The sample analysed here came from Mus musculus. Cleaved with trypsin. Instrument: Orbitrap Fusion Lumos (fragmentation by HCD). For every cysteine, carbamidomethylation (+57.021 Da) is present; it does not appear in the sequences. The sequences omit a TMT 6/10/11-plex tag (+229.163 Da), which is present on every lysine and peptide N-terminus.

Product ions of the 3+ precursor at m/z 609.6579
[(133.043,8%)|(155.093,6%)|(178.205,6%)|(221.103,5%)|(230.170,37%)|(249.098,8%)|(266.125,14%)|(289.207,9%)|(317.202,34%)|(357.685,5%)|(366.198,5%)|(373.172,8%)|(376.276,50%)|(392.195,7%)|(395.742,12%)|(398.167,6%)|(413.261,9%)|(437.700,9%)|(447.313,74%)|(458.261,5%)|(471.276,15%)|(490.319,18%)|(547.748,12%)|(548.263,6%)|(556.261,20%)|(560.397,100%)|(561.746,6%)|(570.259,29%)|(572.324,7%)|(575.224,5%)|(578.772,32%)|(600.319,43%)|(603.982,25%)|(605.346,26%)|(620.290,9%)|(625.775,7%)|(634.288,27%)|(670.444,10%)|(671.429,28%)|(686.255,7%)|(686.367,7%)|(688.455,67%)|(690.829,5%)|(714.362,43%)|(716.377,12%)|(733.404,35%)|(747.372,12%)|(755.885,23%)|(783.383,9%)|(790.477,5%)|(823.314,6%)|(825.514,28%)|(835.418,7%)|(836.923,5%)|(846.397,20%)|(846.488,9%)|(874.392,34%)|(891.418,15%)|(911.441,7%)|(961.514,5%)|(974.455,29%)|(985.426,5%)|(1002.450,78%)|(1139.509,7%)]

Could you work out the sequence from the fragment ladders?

Precursor record: m/z 609.6579 | charge 3+ | neutral mass 1825.952 Da.

y ions in order from the C-terminus, measured from water plus a proton (19.018):
y1 376.276: +357.258 = K(+229.16)
y2 447.313: +71.037 = A
y3 560.397: +113.084 = L/I
y4 688.455: +128.058 = Q
y5 825.514: +137.059 = H
Beyond the last y ion, up to the whole peptide (MH+): 1001.45 = residues not identified by this step

The b ions, taken from the N-terminus, build up from a proton (1.007):
b1 317.202: +316.195 = S with the terminal +229.16
b3 471.276: +154.074 = a gap that could be G + P
b4 600.319: +129.043 = E
b5 714.362: +114.043 = N
b6 874.392: +160.030 = C(+57.02)
b7 1002.450: +128.058 = Q
b8 1139.509: +137.059 = H

These steps get as far as S(154.074 Da)ENCQHQLAK, leaving the gaps open. I and L are not distinguished.

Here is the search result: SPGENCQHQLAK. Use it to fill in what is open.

PG accounts for the 154.074 gap (calc. 154.074).
Whole peptide: calculated 1825.951 Da, measured 1825.952.

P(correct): 99%
Peaks accounted for: 560.397 is y3; 1002.450 is b7; 447.313 is y2; 688.455 is y4; 376.276 is y1; 600.319 is b4; 714.362 is b5; 230.170 is tag ion; 874.392 is b6; 317.202 is b1; 974.455 is a7; 570.259 is b8++; 825.514 is y5; 671.429 is y4-NH3; 634.288 is b9++; 603.982 is p-NH3+++; 755.885 is y11++; 846.397 is a6; 471.276 is b3; 266.125 is internal QH; 747.372 is y11-NH3++; 670.444 is y4-H2O; 289.207 is a1; 413.261 is y5++; 133.043 is imm C(cam); 572.324 is a4; 625.775 is b9-NH3++; 1139.509 is b8; 686.367 is a5; 686.255 is internal PGENCQ; 561.746 is b8-NH3++; 398.167 is internal PGEN; 690.829 is b10++; 985.426 is b7-NH3